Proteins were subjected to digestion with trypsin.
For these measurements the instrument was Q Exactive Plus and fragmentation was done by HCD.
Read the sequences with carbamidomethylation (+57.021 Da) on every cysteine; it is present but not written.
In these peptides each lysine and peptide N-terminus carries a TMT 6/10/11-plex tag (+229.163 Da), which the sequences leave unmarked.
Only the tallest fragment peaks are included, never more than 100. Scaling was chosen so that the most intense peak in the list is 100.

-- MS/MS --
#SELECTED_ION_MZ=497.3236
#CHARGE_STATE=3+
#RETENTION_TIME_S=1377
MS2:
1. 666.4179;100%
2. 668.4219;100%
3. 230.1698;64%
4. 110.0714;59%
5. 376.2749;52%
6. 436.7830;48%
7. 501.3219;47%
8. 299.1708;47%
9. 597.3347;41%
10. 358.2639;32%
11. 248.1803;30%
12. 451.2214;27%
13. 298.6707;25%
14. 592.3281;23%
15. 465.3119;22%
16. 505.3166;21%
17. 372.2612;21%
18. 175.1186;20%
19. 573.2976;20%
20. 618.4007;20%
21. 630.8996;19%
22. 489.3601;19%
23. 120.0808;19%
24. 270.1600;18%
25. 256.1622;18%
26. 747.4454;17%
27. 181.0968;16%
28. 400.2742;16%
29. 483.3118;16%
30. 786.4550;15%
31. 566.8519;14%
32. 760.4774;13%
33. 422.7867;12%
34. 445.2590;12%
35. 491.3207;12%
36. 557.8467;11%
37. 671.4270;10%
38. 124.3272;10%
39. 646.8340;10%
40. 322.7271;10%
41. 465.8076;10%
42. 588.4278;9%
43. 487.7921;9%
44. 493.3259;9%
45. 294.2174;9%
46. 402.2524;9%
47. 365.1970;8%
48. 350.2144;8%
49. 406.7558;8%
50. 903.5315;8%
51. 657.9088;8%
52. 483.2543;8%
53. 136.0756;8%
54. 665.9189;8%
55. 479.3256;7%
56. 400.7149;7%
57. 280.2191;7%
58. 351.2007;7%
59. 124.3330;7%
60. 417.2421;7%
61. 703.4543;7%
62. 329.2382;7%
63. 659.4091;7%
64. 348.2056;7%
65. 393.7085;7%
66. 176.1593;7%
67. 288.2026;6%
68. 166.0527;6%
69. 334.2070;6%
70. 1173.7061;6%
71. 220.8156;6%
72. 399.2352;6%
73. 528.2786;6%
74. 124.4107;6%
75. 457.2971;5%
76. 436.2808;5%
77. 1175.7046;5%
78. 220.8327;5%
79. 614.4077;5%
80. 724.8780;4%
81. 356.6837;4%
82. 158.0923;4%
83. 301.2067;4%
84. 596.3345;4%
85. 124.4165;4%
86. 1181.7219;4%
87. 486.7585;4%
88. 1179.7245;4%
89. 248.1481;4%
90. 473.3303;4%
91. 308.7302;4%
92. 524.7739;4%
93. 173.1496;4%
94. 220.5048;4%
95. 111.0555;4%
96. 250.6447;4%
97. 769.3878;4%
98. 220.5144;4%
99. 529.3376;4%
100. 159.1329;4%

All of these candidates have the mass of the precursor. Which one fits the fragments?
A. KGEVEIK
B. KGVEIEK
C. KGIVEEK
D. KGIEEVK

Option: B; peptide: KGVEIEK. b and y ions that find a matching peak: 8 for A, 11 for B, 7 for C and 5 for D.

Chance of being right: 0.99
Assigned peaks:
cleaved tag: 230.17
y1: 376.27
b4++: 436.78
y1-H2O: 358.26
y2: 505.32
b3++: 372.26
y3: 618.40
y4: 747.45
p-H2O+++: 491.32
b6++: 557.85
b2++: 322.73
b5++: 493.33
b1++: 294.22
y6: 903.53
Likely interfering peptide: NTFHGDVIK (3+), giving b2 445.26, y2 489.36, y3 588.43, b3 592.33, y4 703.45, y5 760.48